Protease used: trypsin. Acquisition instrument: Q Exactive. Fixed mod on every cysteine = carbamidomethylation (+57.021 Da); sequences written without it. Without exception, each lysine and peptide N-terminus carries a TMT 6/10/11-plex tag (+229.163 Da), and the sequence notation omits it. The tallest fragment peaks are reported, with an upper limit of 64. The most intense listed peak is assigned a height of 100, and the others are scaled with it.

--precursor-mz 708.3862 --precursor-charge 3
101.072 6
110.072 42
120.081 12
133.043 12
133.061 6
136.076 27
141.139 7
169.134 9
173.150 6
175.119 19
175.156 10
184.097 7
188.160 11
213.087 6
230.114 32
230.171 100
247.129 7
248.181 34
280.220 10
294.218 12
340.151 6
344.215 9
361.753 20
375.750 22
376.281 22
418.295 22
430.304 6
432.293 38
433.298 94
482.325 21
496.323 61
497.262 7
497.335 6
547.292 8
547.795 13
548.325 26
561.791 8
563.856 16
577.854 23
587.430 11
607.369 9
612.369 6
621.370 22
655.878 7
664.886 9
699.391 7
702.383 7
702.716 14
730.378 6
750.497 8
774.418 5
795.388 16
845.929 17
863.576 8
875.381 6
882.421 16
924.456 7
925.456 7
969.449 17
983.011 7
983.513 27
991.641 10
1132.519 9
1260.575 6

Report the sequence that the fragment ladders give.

Charge 3+ and m/z 708.3862 put the neutral mass of the precursor at 2122.137 Da.

y ions, from the C-terminus, starting at water plus a proton (19.018):
y1 376.281: +357.263 = K(+229.16)
y2 433.298: +57.017 = G
y3 548.325: +115.027 = a mass that would fit D
y5 795.388: +247.063 = a gap that fits C(+57.02) + S (order open)
y6 882.421: +87.033 = S
y7 969.449: +87.028 = S
y8 1132.519: +163.070 = Y
y9 1260.575: +128.056 = Q
From the last y ion up to MH+: 862.57 = a stretch of undetermined residues

b series, read from the N-terminus, beginning at a proton (1.007):
b1 587.430: +586.423 = K(+229.16) with the terminal +229.16
b2 750.497: +163.067 = Y
b3 863.576: +113.079 = L/I
b4 991.641: +128.065 = Q

That gives KYLQYSS(247.063 Da)(115.027 Da)GK; these steps do not settle the rest. Any L could be I.

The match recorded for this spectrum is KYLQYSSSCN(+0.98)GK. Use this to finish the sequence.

- SC(+57.02): calculated 247.063, observed 247.063
- N(+0.98): calculated 115.027, observed 115.027
Calculated mass 2122.134 Da; observed 2122.137 Da.

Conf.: 99%
Identified fragments: 376.281: y1; 433.298: y2; 548.325: y3; 795.388: y5; 882.421: y6; 969.449: y7; 1132.519: y8; 1260.575: y9; 587.430: b1; 294.218: b1++; 750.497: b2; 375.750: b2++; 863.576: b3; 432.293: b3++; 991.641: b4; 496.323: b4++; 577.854: b5++; 621.370: b6++; 664.886: b7++; 845.929: b10++; 612.369: b6-H2O++; 655.878: b7-H2O++; 699.391: b8-H2O++; 702.383: p-H2O+++; 702.716: p-NH3+++; 101.072: imm. Q; 133.043: imm. C(cam); 136.076: imm. Y; 230.171: intact tag